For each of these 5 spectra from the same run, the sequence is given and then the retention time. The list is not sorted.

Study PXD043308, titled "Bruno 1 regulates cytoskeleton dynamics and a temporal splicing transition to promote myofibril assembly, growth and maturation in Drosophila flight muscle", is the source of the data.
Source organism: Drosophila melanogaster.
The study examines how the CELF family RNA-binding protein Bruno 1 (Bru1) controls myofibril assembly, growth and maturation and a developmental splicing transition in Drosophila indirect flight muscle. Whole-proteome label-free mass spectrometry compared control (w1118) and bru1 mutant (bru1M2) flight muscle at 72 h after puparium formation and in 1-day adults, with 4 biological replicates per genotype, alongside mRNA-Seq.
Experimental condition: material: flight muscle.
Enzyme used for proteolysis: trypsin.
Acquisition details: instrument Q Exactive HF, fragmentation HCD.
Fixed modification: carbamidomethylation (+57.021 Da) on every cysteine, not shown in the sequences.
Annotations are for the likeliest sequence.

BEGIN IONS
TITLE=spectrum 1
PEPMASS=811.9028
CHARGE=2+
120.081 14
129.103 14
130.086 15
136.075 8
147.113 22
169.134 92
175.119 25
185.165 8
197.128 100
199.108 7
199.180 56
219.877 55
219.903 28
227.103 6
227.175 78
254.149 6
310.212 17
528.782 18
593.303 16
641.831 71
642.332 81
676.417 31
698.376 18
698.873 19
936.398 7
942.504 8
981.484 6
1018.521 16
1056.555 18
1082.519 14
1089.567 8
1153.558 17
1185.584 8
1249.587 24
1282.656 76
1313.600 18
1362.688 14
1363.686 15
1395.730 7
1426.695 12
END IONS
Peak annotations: y1-H2O = 129.103, y1-NH3 = 130.086, y1 = 147.113, a2 = 169.134, b2 = 197.128, b3 = 310.212, y5 = 593.303, b6 = 642.332, y8 = 981.484, y9-CH4SO = 1018.521, y9 = 1082.519, y10-CH4SO = 1089.567, y10 = 1153.558, y11-CH4SO = 1249.587, y11 = 1313.600, y12-CH4SO = 1362.688, y12-CH4SO isotope = 1363.686, y12 = 1426.695
Ranking:
1. PVICATQM(ox)LESMVK - very strong, 98%
RT: 60.5 min

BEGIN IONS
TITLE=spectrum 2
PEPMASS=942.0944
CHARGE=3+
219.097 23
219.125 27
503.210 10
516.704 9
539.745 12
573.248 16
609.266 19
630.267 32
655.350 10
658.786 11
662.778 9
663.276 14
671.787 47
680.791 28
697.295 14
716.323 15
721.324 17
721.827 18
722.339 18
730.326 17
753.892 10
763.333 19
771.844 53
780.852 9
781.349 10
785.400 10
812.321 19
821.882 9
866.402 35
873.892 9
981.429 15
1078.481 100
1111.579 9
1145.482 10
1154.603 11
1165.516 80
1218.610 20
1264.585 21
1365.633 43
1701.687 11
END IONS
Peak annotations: b4 = 503.210, b9²⁺ = 516.704, y11²⁺ = 539.745, b10²⁺ = 573.248, y6 = 609.266, b11²⁺ = 630.267, b12-H2O²⁺ = 671.787, b12²⁺ = 680.791, b6 = 697.295, b13-H2O²⁺ = 721.324, b13-H2O²⁺ isotope = 721.827, b13²⁺ = 730.326, b14-H2O²⁺ = 771.844, b14²⁺ = 780.852, b14²⁺ isotope = 781.349, b7 = 812.321, y9 = 866.402, b16²⁺ = 873.892, y10 = 981.429, y11 = 1078.481, b10 = 1145.482, y12 = 1165.516, y13 = 1264.585, y14 = 1365.633
Ranking:
1. NNHHGHN(deam)GYLNTVTVSPDGSLCTSGGK - very strong, 98%
RT: 46.7 min

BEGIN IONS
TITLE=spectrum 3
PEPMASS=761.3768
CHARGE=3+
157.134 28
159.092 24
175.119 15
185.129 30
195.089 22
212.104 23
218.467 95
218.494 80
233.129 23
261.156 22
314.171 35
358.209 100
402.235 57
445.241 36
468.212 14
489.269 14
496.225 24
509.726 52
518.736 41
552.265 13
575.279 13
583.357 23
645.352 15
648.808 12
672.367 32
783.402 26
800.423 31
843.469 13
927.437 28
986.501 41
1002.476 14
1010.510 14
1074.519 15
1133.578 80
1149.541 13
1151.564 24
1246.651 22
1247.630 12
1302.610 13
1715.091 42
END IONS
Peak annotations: imm. W = 159.092, int GH = 195.089, int PN = 212.104, y2 = 261.156, y3 = 358.209, y4 = 445.241, b9²⁺ = 468.212, b10-H2O²⁺ = 509.726, b10²⁺ = 518.736, b11²⁺ = 575.279, b12²⁺ = 648.808, y6 = 672.367, y7-NH3 = 783.402, y7 = 800.423, y8 = 986.501, b18-H2O²⁺ = 1002.476, y18²⁺ = 1010.510, y9 = 1133.578, b11 = 1149.541, y10 = 1246.651
Ranking:
1. FN(deam)GGGHINHTIFWQNLSPNK - very strong, 98%
RT: 57.6 min

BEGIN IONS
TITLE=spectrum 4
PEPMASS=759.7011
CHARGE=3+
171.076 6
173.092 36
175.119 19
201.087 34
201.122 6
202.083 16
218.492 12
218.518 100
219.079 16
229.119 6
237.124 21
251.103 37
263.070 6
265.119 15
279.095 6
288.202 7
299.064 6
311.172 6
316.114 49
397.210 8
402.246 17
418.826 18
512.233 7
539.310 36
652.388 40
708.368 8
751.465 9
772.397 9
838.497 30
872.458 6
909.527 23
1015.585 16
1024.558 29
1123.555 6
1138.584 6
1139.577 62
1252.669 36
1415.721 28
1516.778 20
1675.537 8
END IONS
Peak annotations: a2 = 173.092, y1 = 175.119, b2 = 201.087, int LN(deam)-CO = 201.122, int SN = 202.083, int MS = 219.079, int LN(deam) = 229.119, int TY-CO = 237.124, int TY = 265.119, y2 = 288.202, b3 = 316.114, y3 = 402.246, y4 = 539.310, y5 = 652.388, y12²⁺ = 708.368, y6 = 751.465, y7 = 838.497, y15²⁺ = 872.458, y8 = 909.527, y9 = 1024.558, y10 = 1139.577, y11 = 1252.669, y12 = 1415.721, y13 = 1516.778
Ranking:
1. AEDMSNLTYLN(deam)DASVLHNLR - very strong, 99%
RT: 66.5 min

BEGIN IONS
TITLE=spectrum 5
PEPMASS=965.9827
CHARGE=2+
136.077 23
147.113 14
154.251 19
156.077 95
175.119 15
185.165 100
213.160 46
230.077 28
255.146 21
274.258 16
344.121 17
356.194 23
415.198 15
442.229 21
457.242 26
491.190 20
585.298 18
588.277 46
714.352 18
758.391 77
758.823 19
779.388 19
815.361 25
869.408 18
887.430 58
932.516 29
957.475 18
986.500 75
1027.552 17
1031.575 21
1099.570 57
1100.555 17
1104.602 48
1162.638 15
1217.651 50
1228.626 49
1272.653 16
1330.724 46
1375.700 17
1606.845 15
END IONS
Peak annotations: y1 = 156.077, a2 = 185.165, b2 = 213.160, int ND = 230.077, y2 = 255.146, int NDN = 344.121, y3 = 356.194, b4 = 442.229, y4 = 457.242, int NDNF = 491.190, y5 = 588.277, y7 = 758.391, b7-NH3 = 815.361, y8 = 887.430, precursor-NH3²⁺ = 957.475, y9 = 986.500, y11 = 1228.626, y12 = 1375.700
Ranking:
1. VINDNFEIVEGLMTTVH - very strong, 99%
RT: 77.1 min